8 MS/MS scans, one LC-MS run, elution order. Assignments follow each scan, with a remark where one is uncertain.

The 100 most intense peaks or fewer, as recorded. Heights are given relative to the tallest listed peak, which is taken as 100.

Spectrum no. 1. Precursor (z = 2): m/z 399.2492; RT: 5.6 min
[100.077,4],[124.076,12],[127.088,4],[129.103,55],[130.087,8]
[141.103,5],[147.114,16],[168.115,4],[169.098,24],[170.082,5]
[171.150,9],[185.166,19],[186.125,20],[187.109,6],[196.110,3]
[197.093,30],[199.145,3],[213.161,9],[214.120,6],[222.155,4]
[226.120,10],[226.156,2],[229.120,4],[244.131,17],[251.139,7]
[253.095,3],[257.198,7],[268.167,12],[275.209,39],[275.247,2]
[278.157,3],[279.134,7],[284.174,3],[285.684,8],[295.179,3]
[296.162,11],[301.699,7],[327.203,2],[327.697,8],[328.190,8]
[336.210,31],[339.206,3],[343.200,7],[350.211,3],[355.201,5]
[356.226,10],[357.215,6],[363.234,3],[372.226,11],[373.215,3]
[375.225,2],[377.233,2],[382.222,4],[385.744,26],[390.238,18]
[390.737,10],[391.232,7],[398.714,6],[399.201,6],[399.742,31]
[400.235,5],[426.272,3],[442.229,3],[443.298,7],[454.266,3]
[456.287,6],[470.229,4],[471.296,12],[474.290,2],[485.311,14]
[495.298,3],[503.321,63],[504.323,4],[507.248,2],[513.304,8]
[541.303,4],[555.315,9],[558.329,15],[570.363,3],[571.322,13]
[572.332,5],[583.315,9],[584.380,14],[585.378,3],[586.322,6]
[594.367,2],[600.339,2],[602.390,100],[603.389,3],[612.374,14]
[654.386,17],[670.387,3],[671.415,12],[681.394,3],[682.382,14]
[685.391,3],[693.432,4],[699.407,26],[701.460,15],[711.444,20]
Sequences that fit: none found
Neutral mass: 796.484 Da

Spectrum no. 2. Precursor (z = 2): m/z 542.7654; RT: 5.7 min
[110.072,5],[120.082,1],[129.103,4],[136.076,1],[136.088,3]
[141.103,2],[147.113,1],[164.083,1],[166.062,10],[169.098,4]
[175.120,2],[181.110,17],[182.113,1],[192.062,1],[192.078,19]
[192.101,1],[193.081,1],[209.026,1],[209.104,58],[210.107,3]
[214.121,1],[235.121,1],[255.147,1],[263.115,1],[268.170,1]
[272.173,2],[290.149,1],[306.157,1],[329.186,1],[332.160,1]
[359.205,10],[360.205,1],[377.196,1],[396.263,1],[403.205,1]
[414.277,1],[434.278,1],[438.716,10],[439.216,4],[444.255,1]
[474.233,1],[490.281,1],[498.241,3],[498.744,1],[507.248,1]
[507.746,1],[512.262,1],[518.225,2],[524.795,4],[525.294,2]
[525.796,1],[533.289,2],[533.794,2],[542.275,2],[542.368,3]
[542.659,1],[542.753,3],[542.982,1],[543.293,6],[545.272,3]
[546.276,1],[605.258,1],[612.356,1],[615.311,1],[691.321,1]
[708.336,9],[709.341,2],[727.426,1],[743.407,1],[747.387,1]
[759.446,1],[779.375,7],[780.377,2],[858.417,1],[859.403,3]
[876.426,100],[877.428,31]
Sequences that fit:
1) AHPAYADSPR, 99%
Molecular formula: C47H69N15O15 | Bond coverage: 9 of 9 | From protein: Prokaryotic membrane lipoprotein lipid attachment site profile (DEACI_1834, A0A8S0WXX1) | Neutral mass: 1083.516 Da | Peptide ends: one end was not made by the enzyme
Peaks accounted for:
Imm-H 110.072
Imm-Y 136.076
int(PA-CO) 141.103
int(PA) 169.098
y1 175.120
a2 181.110
a2 13C 182.113
b2 209.104
b2 13C 210.107
int(HP) 235.121
y2-NH3 255.147
y2 272.173
b3 306.157
int(PAY) 332.160
y3 359.205
y3 13C 360.205
b4 377.196
y8++ 438.716
y8++ 13C 439.216
y4 474.233
y9-H2O++ 498.241
y9-H2O++ 13C 498.744
y9++ 507.248
y9++ 13C 507.746
int(PAYAD) 518.225
y5 545.272
y5 13C 546.276
int(PAYADS) 605.258
y6 708.336
y6 13C 709.341
y7 779.375
y7 13C 780.377
y8-H2O 858.417
y8-NH3 859.403
y8 876.426
y8 13C 877.428

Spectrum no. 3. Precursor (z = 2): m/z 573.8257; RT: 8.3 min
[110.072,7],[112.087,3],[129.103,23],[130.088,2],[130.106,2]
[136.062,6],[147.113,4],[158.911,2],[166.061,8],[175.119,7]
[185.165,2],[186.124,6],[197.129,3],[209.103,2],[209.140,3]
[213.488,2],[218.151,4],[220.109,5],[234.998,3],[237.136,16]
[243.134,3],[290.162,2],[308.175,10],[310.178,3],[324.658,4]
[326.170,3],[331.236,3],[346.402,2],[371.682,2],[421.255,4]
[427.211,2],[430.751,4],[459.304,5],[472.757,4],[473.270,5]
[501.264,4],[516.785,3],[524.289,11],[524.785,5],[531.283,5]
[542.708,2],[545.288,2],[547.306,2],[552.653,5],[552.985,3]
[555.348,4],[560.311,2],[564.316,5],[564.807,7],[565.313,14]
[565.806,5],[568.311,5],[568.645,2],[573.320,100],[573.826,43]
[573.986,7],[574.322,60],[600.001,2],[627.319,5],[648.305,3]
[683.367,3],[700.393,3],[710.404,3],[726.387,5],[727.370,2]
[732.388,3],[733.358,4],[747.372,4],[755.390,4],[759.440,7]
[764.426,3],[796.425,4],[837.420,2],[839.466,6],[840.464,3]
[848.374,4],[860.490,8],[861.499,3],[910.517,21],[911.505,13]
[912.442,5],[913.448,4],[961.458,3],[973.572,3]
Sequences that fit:
1) VHALVNGT(-18.01)PTR, 40%
2) VHALVNGTPT(-18.01)R, 40%
Neutral mass: 1145.637 Da
Peaks accounted for, taking the likeliest candidate:
Imm-H 110.072
Imm-R-NH3 112.087
y1 175.119
a2 209.140
b2 237.136
b3-H2O 290.162
b3 308.175
b4 421.255
y10++ 524.289
y10++ 13C 524.785
precursor-H2O++ 564.807
precursor-NH3++ 565.313
precursor++ 573.826
y6 627.319
y7 726.387
y8 839.466
y8 13C 840.464
y9 910.517

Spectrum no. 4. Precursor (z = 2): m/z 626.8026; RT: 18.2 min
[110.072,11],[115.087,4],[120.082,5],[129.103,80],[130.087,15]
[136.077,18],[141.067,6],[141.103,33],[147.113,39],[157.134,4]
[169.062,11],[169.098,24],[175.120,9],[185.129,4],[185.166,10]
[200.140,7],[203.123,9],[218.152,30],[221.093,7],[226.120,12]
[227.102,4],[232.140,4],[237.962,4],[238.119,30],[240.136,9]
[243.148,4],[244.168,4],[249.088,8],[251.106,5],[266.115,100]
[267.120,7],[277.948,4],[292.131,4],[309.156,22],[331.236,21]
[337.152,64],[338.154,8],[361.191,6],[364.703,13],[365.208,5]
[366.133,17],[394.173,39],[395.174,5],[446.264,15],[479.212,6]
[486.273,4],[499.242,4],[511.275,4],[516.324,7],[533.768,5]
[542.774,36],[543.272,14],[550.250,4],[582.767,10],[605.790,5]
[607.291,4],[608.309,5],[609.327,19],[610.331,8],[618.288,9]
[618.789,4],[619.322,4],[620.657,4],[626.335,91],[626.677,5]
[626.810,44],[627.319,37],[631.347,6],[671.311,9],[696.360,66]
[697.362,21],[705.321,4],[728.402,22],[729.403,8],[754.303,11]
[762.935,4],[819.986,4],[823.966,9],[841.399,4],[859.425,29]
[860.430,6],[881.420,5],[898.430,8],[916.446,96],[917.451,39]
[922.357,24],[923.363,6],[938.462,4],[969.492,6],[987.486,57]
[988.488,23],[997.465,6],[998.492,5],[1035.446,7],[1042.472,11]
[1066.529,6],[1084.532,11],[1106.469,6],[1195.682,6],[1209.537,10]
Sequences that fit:
1) AN(-17.03)PAGYSYDLAK, 75%
Neutral mass: 1251.591 Da
Peaks accounted for:
y1-H2O 129.103
y1-NH3 130.087
Imm-Y 136.077
a2 141.067
int(PA-CO) 141.103
y1 147.113
int(LA-CO) 157.134
b2 169.062
int(PA) 169.098
int(LA) 185.129
y2-H2O 200.140
y2 218.152
int(GY) 221.093
int(PAG) 226.120
a3 238.119
b3-NH3 249.088
int(YS) 251.106
b3 266.115
b3 13C 267.120
int(AGY) 292.131
a4 309.156
y3 331.236
b4 337.152
b4 13C 338.154
int(SYD) 366.133
b5 394.173
b5 13C 395.174
y4 446.264
int(SYDL) 479.212
y10-H2O++ 533.768
y10++ 542.774
y10++ 13C 543.272
y11-NH3++ 582.767
y5 609.327
y5 13C 610.331
precursor-NH3++ 618.288
precursor-NH3++ 13C 618.789
y6 696.360
y6 13C 697.362
y7 859.425
y7 13C 860.430
y8-H2O 898.430
y8 916.446
y8 13C 917.451
b9 922.357
b9 13C 923.363
y9 987.486
y9 13C 988.488
b10 1035.446
y10-H2O 1066.529
y10 1084.532

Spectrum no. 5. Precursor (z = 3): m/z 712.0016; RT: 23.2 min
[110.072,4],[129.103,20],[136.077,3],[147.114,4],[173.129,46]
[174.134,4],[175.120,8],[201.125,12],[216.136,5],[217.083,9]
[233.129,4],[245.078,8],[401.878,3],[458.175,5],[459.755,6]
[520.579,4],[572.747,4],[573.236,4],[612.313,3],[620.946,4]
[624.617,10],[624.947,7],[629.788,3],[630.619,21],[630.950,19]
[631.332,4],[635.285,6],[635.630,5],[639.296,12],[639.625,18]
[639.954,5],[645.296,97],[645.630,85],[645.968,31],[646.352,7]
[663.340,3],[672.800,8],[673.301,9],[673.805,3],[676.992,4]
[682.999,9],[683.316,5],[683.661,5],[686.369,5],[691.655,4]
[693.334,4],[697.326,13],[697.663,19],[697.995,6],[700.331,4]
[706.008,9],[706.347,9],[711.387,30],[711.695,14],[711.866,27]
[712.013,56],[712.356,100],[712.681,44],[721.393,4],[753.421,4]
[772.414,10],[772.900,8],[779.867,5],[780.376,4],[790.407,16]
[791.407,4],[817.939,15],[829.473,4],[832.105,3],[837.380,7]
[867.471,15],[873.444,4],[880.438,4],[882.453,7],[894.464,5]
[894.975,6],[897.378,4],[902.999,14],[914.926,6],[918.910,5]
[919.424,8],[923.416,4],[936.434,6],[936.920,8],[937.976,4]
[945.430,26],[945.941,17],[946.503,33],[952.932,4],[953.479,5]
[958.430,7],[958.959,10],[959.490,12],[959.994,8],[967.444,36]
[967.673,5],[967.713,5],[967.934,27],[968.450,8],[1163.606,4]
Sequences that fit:
1) SLPYDTAEMGLKGSPTSVSR plus a calcium ion in place of two protons (+37.947 Da), site not determined, 40%
Neutral mass: 2132.983 Da
Peaks accounted for:
Imm-Y 136.077
a2 173.129
a2 13C 174.134
y1 175.120
b2 201.125
y9++ 459.755
y18+++ 645.296
y18+++ 13C 645.630
y18+++ 13C2 645.968
y6 646.352
b12++ 672.800
b12++ 13C 673.301
b12++ 13C2 673.805
y15++ 779.867
y15++ 13C 780.376
y8 790.407
y8 13C 791.407
y16++ 837.380
y17++ 918.910
b18++ 936.920
y18-H2O++ 958.430
y18++ 967.444

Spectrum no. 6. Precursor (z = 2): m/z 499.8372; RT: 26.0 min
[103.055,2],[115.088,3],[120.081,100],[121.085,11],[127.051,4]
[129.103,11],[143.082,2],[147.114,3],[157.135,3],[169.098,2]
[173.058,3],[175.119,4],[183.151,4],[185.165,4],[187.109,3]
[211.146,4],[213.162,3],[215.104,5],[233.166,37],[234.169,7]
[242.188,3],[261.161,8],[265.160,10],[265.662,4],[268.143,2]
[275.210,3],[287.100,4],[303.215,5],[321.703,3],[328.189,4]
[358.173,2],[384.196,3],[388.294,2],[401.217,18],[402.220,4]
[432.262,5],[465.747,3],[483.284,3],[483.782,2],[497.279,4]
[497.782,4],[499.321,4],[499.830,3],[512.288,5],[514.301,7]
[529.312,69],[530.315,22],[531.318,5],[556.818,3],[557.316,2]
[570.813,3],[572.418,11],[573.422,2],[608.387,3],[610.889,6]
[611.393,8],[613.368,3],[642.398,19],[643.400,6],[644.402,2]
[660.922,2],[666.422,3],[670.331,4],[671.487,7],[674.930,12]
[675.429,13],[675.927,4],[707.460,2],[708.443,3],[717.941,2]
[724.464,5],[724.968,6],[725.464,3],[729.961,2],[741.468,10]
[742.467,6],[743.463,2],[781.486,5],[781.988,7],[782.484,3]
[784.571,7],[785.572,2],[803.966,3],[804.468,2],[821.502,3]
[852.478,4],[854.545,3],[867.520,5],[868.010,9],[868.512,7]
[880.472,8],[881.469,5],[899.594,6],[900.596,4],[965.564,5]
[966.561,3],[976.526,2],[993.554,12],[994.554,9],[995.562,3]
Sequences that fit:
1) VDLVAILKK, 90%
Molecular formula: C47H87N11O12 | Bond coverage: 7 of 8 | From protein: Glyceraldehyde-3-phosphate dehydrogenase (DEACI_2591, A0A8S0X5T8) | Neutral mass: 997.660 Da | Peptide ends: one end was not made by the enzyme
Peaks accounted for:
y1-H2O 129.103
y1 147.114
a2 187.109
b2 215.104
y2 275.210
b3 328.189
y3 388.294
y5 572.418
y5 13C 573.422
y6 671.487
b7 724.464
b7 13C 725.464
y7 784.571
y7 13C 785.572
y8 899.594
y8 13C 900.596

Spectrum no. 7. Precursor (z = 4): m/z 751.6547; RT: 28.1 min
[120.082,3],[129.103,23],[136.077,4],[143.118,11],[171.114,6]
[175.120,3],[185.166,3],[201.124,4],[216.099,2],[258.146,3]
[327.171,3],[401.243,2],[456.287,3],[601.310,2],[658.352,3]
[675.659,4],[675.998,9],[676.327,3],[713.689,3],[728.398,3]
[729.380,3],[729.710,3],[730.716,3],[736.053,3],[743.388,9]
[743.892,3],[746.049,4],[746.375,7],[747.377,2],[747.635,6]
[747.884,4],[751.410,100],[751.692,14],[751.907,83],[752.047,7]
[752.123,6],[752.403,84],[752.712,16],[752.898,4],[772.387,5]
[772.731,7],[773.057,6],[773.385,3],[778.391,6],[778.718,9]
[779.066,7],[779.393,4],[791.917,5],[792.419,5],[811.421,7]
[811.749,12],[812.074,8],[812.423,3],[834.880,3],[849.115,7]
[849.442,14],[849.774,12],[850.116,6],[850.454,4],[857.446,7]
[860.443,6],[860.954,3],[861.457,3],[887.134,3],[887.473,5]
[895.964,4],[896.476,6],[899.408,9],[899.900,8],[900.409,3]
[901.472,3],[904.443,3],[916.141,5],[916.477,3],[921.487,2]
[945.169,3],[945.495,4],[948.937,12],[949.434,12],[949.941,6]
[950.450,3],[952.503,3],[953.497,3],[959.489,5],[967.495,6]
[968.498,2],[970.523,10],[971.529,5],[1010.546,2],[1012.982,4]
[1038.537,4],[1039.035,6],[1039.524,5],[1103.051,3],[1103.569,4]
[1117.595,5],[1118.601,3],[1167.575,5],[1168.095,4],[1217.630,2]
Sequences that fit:
1) GISSILVEQGDLAHGTSSRFHGLLHSGAR as its M+1 isotope, 90%
Molecular formula: C129H208N42O41 | Bond coverage: 11 of 28 | From protein: glycerol-3-phosphate dehydrogenase (DEACI_1301, A0A8S0W2E3) | Neutral mass: 3002.590 Da (M+1 peak)
Peaks accounted for:
Imm-F 120.082
a2 143.118
b2 171.114
y1 175.120
int(SGA) 216.099
b3 258.146
b4-H2O 327.171
int(ISSI) 401.243
y22+++ 778.391
y15++ 791.917
y15++ 13C 792.419
y23+++ 811.421
y23+++ 13C 811.749
y24+++ 849.115
y24+++ 13C 849.442
y24+++ 13C2 849.774
y24+++ 13C3 850.116
y16++ 860.443
y17++ 895.964
y18++ 952.503
y20++ 1038.537
y20++ 13C 1039.035

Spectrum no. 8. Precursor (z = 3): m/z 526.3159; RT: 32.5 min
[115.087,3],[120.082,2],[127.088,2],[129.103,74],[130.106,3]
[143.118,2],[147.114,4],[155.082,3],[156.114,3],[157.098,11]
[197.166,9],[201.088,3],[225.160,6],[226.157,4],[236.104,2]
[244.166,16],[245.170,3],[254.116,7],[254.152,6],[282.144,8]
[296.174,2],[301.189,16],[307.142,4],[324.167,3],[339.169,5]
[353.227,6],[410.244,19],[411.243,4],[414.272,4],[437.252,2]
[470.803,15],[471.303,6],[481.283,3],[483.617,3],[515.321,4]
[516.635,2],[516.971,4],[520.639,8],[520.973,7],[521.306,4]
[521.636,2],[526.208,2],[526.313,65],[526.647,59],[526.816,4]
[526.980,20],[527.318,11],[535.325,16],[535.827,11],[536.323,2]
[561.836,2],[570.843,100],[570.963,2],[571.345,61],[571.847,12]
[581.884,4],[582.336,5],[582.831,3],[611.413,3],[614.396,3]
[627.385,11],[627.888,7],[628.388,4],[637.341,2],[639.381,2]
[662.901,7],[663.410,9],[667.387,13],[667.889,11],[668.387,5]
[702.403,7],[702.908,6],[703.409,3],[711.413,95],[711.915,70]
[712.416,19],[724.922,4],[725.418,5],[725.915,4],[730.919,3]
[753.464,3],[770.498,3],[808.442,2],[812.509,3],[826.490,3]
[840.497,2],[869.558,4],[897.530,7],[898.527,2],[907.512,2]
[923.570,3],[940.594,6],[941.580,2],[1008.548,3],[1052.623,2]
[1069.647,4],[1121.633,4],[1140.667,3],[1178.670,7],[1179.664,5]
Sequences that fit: no confident match
Neutral mass: 1575.926 Da

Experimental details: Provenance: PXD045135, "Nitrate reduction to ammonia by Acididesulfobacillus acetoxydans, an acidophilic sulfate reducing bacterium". Taxonomy: Acididesulfobacillus acetoxydans. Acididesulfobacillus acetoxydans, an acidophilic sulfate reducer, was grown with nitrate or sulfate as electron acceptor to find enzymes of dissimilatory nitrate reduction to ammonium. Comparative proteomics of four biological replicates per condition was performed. Experimental condition: strain: DSM 29876; material: cells; medium: anoxic basal medium with glycerol and yeast extract; time: mid-exponential phase; treatment: sulfate as electron acceptor (20 mM sulfate). The digesting enzyme was trypsin. These are HCD spectra acquired on Orbitrap Exploris 480.